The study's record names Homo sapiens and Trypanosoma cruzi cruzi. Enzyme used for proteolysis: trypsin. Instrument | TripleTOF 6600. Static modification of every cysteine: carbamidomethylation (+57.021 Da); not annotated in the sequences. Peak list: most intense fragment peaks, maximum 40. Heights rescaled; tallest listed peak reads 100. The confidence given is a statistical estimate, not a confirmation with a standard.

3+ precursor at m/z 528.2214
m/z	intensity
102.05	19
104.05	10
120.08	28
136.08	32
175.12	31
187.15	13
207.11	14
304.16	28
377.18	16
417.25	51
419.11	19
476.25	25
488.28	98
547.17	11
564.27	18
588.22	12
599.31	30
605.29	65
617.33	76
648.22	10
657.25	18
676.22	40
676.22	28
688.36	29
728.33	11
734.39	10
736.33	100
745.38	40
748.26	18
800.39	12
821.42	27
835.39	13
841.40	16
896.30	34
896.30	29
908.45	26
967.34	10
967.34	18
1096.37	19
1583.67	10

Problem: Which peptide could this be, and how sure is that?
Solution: QESDQCVMEVSDR
Est. probability: 99%

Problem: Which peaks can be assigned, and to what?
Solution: 102.05 imm E | 104.05 imm M | 175.12 y(1) | 377.18 y(3) | 476.25 y(4) | 588.22 b(5) | 605.29 y(5) | 736.33 y(6) | 748.26 b(6) | 835.39 y(7)

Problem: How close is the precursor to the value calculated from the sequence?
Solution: The calculated m/z comes out at 528.2206, for an error of +1.5 ppm.

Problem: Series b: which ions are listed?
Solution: b5 and b6.

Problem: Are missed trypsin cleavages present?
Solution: None present.

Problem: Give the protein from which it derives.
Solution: Trefoil factor 2 (TFF2, Q03403, Homo sapiens), residues 76 to 88.